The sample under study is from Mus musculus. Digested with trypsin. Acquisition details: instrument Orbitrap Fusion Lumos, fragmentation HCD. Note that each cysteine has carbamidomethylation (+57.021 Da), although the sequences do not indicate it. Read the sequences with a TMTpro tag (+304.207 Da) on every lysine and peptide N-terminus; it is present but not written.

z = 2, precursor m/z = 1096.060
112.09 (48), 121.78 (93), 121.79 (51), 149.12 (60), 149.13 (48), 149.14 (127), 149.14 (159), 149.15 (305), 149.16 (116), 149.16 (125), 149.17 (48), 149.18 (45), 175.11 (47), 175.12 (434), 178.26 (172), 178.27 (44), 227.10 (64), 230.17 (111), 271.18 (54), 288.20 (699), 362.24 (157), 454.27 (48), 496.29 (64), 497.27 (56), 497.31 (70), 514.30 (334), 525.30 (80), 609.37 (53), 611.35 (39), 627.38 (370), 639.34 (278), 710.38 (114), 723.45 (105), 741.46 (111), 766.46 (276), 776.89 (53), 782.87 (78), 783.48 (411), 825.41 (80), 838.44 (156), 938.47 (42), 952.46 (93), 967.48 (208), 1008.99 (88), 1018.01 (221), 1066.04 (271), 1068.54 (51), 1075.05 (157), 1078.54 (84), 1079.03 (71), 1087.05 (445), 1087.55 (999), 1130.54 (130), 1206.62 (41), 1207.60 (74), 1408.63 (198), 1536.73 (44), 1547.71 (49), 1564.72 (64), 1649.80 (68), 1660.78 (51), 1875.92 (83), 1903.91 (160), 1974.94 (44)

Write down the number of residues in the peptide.
15 amino acid residues.

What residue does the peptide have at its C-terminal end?
That is arginine (R).

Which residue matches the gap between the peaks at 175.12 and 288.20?
The step is 113.08; leucine or isoleucine (L/I) has residue mass 113.08 and matches it.

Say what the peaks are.
175.12 = y_1 +R; 288.20 = y_2 +L; 514.30 = y_4 +PE; 627.38 = y_5 +I; 783.48 = y_6 +R; 776.89 = y_12 2+; 362.24 = b_1 +G; 525.30 = b_2 +Y; 639.34 = b_3 +N; 710.38 = b_4 +A; 838.44 = b_5 +Q; 967.48 = b_6 +E; 1130.54 = b_7 +Y; 1408.63 = b_9 +YD; 782.87 = b_10 2+ +R; 1903.91 = b_13 +IPE; 952.46 = b_13 2+; 271.18 = y_2-NH3; 496.29 = y_4-H2O; 497.27 = y_4-NH3; 609.37 = y_5-H2O; 766.46 = y_6-NH3; 1206.62 = y_9-H2O; 1207.60 = y_9-NH3; 1649.80 = y_13-NH3; 1547.71 = b_10-NH3; 1660.78 = b_11-NH3; 497.31 = a_2; 611.35 = a_3; 1875.92 = a_13; 1087.05 = precursor-H2O 2+; 1087.55 = precursor-NH3 2+; 227.10 = int(PE); 112.09 = immonium R-NH3

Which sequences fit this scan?
GYNAQEYYDRIPELR, secure

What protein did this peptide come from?
Glycogen phosphorylase, muscle form (Pygm, Q9WUB3), residues 726 to 740; number of other genes with the same peptide: 1.

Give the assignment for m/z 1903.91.
The ion at m/z 1903.91 is b_13, corresponding to the first 13 residues (GYNAQEYYDRIPE), charge 1+.

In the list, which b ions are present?
b1, b2, b3, b4, b5, b6, b7, b9, b10 and b13.

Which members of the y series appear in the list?
y1, y2, y4, y5, y6 and y12.